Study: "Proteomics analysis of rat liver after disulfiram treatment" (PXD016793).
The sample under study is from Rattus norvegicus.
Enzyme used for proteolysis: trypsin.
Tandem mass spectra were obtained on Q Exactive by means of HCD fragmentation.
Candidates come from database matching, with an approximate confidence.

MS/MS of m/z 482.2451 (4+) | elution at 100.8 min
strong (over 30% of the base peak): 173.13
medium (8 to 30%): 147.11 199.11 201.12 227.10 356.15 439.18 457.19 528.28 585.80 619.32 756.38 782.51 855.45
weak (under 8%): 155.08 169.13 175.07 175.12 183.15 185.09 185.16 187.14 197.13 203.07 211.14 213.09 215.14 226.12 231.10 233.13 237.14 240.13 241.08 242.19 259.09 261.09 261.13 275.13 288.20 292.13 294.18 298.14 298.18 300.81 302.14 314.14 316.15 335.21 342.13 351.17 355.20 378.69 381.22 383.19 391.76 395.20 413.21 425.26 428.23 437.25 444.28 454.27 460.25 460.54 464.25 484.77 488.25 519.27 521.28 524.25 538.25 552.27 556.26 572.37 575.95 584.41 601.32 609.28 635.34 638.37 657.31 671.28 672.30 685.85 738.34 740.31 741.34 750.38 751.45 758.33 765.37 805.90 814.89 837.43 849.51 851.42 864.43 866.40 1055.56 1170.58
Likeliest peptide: SLPEETVDSIVHHTSFK
Reliability: 99%
Calculated mass: 1924.9531 Da; Precursor error: -0.9 ppm; Share of listed intensity explained: 69%; Protein: Sulfotransferase 1A1 (Sult1a1, P17988); Residues: 210-226; Species: Rattus norvegicus; Measured neutral mass: 1924.951 Da
Peak annotations: a(2) 173.13, internal PE 227.10, internal PE-28 199.11, b(2) 201.12, b(7) 756.38, y(5) 619.32, internal PEET 457.19, internal PEE 356.15, y(1) 147.11, y(7) 855.45, y(9)^2 528.28, y(10)^2 585.80, y(5)-18 601.32, internal TVD-18 298.14, y(2) 294.18, y(3) 381.22, b(11) 1170.58, internal VH 237.14, b(5)-18 538.25, y(7)^2 428.23, y(6)^2 378.69, internal PEETVD 671.28, internal TVD 316.15, internal LP-28 183.15, internal HH 275.13, y(14)^2 814.89, y(9) 1055.56, internal LP 211.14, y(13)^2 750.38, b(5) 556.26, internal DS 203.07, y(14)-18^2 805.90, y(12)^2 685.85, y(15)^3 575.95, internal ET-18 213.09, y(11)^2 635.34, internal ET 231.10, internal EE-18 241.08, y(8)^2 484.77, internal SIVH 437.25, internal EE 259.09, internal DS-28 175.07, y(7)-18 837.43, internal VDS 302.14, y(9)-18^2 519.27, b(3) 298.18, y(4)-18 464.25, b(6) 657.31